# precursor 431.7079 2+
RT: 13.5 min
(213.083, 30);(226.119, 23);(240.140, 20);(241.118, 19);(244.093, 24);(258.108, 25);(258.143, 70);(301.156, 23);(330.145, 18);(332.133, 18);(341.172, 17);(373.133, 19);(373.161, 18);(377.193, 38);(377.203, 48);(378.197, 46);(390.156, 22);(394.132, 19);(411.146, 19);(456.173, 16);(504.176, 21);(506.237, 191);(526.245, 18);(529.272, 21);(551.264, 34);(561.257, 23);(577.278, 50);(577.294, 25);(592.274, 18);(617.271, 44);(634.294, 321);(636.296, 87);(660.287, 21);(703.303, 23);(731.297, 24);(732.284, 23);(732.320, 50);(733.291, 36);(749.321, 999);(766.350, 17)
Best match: LN(deam)GAEMAR 99%
Modified residues: deamidation on N2
Chemical formula: C34H59N11O13S
Error: -0.2 ppm
Matched intensity: 70%
Bonds covered: 6 of 7
Source protein: Small ribosomal subunit protein uS3 (rpsC, A5FMZ4)
Residues: 156-163
Observed mass: 861.401 Da
Residues whose order the peaks leave open: A7-R8
Annotated peaks:
| m/z | ion |
|---|---|
| 244.093 | N(deam)GA internal |
| 258.108 | GAE internal |
| 258.143 | a3 |
| 373.133 | N(deam)GAE internal |
| 377.193 | y3 |
| 506.237 | y4 |
| 577.278 | y5 |
| 617.271 | b6 |
| 634.294 | y6 |
| 732.284 | y7-NH3 |
| 749.321 | y7 |

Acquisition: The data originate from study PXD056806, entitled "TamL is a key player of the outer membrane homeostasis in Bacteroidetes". The sample derives from Flavobacterium johnsoniae. The protease here was trypsin. Analysis was carried out on timsTOF Pro.